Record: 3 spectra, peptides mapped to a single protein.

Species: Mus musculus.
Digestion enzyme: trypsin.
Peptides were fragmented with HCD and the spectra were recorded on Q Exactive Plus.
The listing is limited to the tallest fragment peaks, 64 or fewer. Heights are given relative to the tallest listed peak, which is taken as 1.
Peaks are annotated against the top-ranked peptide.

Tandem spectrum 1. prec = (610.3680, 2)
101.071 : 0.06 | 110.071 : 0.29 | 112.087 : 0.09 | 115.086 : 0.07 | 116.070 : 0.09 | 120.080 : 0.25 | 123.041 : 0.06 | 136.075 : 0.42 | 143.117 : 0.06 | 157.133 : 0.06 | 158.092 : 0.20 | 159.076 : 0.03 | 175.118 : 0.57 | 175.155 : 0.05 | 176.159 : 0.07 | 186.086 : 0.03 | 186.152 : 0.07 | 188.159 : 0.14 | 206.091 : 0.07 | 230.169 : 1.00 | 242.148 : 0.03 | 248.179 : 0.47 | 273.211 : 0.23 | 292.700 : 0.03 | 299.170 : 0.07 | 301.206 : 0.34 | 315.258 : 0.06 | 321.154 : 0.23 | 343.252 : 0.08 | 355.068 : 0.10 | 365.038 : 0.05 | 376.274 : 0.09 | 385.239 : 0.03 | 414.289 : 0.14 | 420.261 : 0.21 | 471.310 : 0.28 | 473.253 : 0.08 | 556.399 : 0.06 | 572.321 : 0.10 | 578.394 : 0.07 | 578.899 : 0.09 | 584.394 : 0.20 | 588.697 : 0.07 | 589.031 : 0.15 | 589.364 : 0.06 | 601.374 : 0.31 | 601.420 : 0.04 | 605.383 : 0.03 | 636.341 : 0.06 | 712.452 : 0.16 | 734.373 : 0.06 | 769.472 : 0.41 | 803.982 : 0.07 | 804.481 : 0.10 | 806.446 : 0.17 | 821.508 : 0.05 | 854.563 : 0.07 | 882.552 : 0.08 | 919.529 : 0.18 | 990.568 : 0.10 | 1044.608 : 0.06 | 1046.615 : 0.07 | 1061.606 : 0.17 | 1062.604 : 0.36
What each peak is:
175.118  y1+ +R
636.341  y5+
806.446  y7+ +GL
919.529  y8+ +L
301.206  b1+ +[TMT6plex]-A
414.289  b2+ +L
471.310  b3+ +G
584.394  b4+ +L
712.452  b5+ +Q
769.472  b6+ +G
882.552  b7+ +I
158.092  y1-NH3+
321.154  y2-NH3+
273.211  a1+
556.399  a4+
854.563  a7+
186.086  int(QG)
242.148  int(LQ)
299.170  int(GLQ)
101.071  immonium Q
112.087  immonium R-NH3
136.075  immonium Y
230.169  cleaved tag
Likeliest peptide: [TMT6plex]-ALGLQGIYR
Certainty: very high, 99%
Close rivals: nothing close

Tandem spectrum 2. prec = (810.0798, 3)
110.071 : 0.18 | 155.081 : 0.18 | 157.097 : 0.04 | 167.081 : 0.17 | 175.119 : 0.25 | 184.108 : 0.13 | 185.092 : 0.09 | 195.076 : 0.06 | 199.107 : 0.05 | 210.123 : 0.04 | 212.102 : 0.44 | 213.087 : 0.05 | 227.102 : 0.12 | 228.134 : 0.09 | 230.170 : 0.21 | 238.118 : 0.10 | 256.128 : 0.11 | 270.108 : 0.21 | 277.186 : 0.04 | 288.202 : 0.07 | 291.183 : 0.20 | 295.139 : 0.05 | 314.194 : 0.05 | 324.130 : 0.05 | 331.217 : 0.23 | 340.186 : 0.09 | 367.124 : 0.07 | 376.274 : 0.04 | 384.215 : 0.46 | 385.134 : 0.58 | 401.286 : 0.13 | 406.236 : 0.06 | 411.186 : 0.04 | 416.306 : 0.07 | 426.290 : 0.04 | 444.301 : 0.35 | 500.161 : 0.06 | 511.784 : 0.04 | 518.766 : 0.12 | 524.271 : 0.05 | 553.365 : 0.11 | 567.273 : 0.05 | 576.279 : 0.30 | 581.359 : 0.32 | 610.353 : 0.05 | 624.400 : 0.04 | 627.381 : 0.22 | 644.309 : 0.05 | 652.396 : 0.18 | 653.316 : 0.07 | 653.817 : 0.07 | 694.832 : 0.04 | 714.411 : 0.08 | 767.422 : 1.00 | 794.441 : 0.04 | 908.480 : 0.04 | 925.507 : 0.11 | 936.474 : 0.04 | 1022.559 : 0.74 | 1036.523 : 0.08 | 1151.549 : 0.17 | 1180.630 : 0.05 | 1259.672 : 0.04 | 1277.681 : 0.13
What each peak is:
175.119  y1+ +R
288.202  y2+ +I
401.286  y3+ +I
627.381  y5+ +PE
314.194  y5++
714.411  y6+ +S
406.236  y7++ +P
925.507  y8+ +N
1022.559  y9+ +P
511.784  y9++
1180.630  y11+ +GT
1277.681  y12+ +P
331.217  b1+ +[TMT6plex]-T
444.301  b2+ +L
581.359  b3+ +H
291.183  b3++
652.396  b4+ +A
767.422  b5+ +D
384.215  b5++
1036.523  b8+ +PGD
518.766  b8++
1151.549  b9+ +D
576.279  b9++
653.316  b11++ +PG
610.353  y5-NH3+
794.441  y7-NH3+
908.480  y8-NH3+
1259.672  y12-H2O+
426.290  b2-H2O+
567.273  b9-H2O++
644.309  b11-H2O++
694.832  b12-H2O++
416.306  a2+
553.365  a3+
624.400  a4+
155.081  int(PG)
157.097  int(PS-CO)
167.081  int(PS-H2O)
184.108  int(PN-CO)
185.092  int(PS)
199.107  int(TP)
212.102  int(PN)
213.087  int(DP)
227.102  int(PE)
238.118  int(PGT-H2O)
256.128  int(PGT)
270.108  int(DPG)
324.130  int(HAD)
340.186  int(PEI)
385.134  int(DPGD)
411.186  int(PSPE)
524.271  int(PSPEI)
110.071  immonium H
230.170  cleaved tag
653.817  b11++ isotope
Likeliest peptide: [TMT6plex]-TLHADPGDDPGTPNPSPEIIR
Certainty: very high, 99%
Close rivals: nothing close

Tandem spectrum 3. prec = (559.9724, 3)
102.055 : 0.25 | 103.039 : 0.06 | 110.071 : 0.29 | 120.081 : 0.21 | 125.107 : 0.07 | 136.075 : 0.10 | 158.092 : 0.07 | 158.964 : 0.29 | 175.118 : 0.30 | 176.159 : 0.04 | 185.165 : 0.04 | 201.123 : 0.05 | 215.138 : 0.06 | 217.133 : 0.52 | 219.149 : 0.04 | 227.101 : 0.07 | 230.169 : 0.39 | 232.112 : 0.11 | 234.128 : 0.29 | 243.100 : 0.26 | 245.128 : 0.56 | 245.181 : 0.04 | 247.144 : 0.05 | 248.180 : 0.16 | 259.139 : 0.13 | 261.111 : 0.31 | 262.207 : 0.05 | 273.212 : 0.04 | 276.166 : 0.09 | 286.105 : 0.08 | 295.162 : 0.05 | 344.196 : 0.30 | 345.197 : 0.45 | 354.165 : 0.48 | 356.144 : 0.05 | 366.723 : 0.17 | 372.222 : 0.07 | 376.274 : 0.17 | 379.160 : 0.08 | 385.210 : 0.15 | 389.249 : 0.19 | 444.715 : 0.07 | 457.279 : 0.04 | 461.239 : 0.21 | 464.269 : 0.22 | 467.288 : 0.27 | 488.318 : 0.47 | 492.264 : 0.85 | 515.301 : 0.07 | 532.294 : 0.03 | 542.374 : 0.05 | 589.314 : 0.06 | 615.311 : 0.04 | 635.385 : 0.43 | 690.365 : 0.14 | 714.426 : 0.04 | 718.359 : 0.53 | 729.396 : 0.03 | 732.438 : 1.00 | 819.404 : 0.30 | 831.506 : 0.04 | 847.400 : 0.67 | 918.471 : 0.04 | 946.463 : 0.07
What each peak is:
175.118  y1+ +R
276.166  y2+ +T
389.249  y3+ +I
488.318  y4+ +V
635.385  y5+ +F
732.438  y6+ +P
366.723  y6++
831.506  y7+ +V
345.197  b1+ +[TMT6plex]-D
492.264  b2+ +F
589.314  b3+ +P
718.359  b4+ +E
847.400  b5+ +E
946.463  b6+ +V
158.092  y1-NH3+
259.139  y2-NH3+
372.222  y3-NH3+
714.426  y6-H2O+
464.269  a2+
690.365  a4+
819.404  a5+
918.471  a6+
215.138  int(IT)
217.133  int(FP-CO)
219.149  int(FV-CO)
227.101  int(PE)
245.128  int(FP)
247.144  int(FV)
344.196  int(VPF)
356.144  int(PEE)
457.279  int(PFVI)
102.055  immonium E
120.081  immonium F
230.169  cleaved tag
Likeliest peptide: [TMT6plex]-DFPEEVPFVITR
Certainty: very high, 99%
Close rivals: nothing close

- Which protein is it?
  GEM-interacting protein (Gmip, Q6PGG2).

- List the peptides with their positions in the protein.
  DFPEEVPFVITR (558-569), ALGLQGIYR (578-586), TLHADPGDDPGTPNPSPEIIR (648-668).

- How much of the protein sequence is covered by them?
  They account for 42 of the protein's 971 residues (4%).